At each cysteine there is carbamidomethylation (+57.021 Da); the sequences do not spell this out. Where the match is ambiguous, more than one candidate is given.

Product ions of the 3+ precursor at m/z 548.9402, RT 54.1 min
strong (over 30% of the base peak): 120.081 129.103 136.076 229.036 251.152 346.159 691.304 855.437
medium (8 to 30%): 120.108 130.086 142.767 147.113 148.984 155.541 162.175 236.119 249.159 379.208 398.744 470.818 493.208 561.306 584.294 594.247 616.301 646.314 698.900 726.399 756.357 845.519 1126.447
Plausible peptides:
1) LHQVTFEVPTCEGK 0.99
Mods: only the fixed ones
Chemical formula: C72H113N19O23S
Monoisotopic mass: 1643.7977 Da
Explained intensity: 55%
Bonds covered: 8 of 13
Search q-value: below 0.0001
Protein: Synaptoporin (SYNPR, Q8TBG9)
Residues: 51-64
Measured neutral mass: 1643.799 Da
Order not fixed by the main ion series: L1-H2, V4-F6, C11-G13
Annotated peaks: [(120.081, "imm(F)"), (129.103, "y1-H2O"), (130.086, "y1-NH3"), (147.113, "y1"), (251.152, "b2"), (346.159, "y6++"), (379.208, "b3"), (493.208, "y4"), (561.306, "b5-H2O"), (594.247, "y5"), (691.304, "y6"), (726.399, "b6"), (855.437, "b7")]

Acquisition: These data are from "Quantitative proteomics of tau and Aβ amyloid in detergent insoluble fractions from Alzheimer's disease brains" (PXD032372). The sample was taken from Homo sapiens. Conditions of this sample: material: frontal cortex; clinical group: Alzheimer's disease. For digestion, trypsin was used. Acquired on Orbitrap Eclipse with HCD.